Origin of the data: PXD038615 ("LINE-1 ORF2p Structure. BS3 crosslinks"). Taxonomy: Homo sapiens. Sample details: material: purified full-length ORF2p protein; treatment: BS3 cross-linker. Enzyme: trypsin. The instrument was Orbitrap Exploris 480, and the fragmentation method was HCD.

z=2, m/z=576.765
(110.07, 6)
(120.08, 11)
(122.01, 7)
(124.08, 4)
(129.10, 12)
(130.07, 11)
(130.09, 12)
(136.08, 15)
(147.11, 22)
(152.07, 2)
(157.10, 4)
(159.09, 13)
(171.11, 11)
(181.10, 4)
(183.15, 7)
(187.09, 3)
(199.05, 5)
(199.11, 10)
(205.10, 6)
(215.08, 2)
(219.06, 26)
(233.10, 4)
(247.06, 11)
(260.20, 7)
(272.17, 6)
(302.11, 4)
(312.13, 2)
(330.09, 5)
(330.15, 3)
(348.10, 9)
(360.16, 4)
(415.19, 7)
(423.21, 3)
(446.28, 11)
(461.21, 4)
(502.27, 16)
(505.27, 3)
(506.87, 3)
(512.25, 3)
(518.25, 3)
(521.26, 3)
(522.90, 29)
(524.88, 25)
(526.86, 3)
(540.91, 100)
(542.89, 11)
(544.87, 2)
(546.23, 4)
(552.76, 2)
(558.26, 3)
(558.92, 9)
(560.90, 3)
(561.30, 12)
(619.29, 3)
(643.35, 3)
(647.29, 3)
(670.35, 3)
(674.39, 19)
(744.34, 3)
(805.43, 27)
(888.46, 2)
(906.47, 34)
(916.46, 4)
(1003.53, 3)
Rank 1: C[+45.9877]PTMIDWIK (prob. 0.99)
Intensity explained: 44%
From protein: LINE-1 retrotransposable element ORF2 protein (O00370)
Specificity: one end was not made by the enzyme
Residues the ladder does not order: none
Annotation: [(122.01, "a1"), (129.10, "y1-H2O"), (130.09, "y1-NH3"), (147.11, "y1"), (159.09, "immonium W"), (219.06, "a2"), (247.06, "b2"), (260.20, "y2"), (312.13, "int(PTM-H2O)"), (330.09, "b3-H2O"), (330.15, "int(PTM)"), (348.10, "b3"), (360.16, "int(MID)"), (446.28, "y3"), (461.21, "int(TMID)"), (502.27, "y8++"), (558.26, "int(PTMID)"), (561.30, "y4"), (674.39, "y5"), (744.34, "int(PTMIDW)"), (805.43, "y6"), (888.46, "y7-H2O"), (906.47, "y7"), (1003.53, "y8")]